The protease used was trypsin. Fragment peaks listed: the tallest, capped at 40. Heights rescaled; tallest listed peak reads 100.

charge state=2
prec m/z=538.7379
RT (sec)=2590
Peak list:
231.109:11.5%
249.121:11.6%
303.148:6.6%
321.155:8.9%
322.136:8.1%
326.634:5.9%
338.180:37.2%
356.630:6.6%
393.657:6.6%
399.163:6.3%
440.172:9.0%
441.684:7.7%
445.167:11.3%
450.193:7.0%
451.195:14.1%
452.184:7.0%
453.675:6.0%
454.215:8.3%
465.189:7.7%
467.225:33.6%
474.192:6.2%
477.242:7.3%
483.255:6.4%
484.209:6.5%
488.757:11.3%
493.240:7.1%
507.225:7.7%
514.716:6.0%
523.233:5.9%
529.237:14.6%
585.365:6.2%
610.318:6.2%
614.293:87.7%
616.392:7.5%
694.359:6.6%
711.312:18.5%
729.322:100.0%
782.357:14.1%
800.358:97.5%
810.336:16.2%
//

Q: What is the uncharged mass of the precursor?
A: 1075.461 Da, from (m/z − 1.00728) × 2.

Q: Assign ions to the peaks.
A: 338.180 is y2 +YR, 467.225 is y3 +E, 614.293 is y4 +F, 729.322 is y5 +D, 800.358 is y6 +A, 321.155 is y2-NH3, 711.312 is y5-H2O, 249.121 is a2

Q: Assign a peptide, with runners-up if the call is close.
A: EFADFEYR
Reliability: 99%

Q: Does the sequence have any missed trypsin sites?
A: None.

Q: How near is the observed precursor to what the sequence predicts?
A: Calculation gives m/z 538.7378, hence an error of +0.2 ppm.

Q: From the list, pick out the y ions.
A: y2, y3, y4, y5 and y6.

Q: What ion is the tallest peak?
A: The peak at m/z 729.322 comes from y5, that is, the last 5 residues (DFEYR), charge 1+.